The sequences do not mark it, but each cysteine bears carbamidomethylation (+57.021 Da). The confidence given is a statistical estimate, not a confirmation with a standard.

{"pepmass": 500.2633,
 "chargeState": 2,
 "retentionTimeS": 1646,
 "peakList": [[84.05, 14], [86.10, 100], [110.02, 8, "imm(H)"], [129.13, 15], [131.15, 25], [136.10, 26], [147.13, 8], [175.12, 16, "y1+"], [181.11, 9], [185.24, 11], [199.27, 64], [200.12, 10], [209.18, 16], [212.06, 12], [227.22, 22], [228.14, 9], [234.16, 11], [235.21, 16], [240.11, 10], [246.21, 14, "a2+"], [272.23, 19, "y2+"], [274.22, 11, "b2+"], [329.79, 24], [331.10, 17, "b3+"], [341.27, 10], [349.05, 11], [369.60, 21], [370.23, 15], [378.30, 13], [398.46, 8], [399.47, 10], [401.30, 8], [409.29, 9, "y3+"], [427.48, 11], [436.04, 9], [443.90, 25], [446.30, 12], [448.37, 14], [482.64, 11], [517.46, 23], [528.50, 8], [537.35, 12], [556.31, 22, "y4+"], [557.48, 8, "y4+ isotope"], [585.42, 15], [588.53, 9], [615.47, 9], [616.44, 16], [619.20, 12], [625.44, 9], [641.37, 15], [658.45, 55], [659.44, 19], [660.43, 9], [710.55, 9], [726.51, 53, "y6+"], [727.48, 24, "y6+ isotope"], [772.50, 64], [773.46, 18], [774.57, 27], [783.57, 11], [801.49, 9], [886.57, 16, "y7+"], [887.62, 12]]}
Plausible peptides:
1. LCGLFHPR (confidence 99%)
Molecular formula: C45H70N14O10S
Calculated mass: 998.5120 Da
Error: +0.0 ppm
Matched intensity: 19%
Bonds covered: 7 of 7
Species: Toxoplasma gondii
Order taken from the database: none

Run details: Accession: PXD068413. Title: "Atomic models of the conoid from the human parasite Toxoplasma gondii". Sample from Toxoplasma gondii. Enzyme: trypsin. The data come from Orbitrap Eclipse. Fragments were measured at unit resolution, so match them within 0.5 m/z.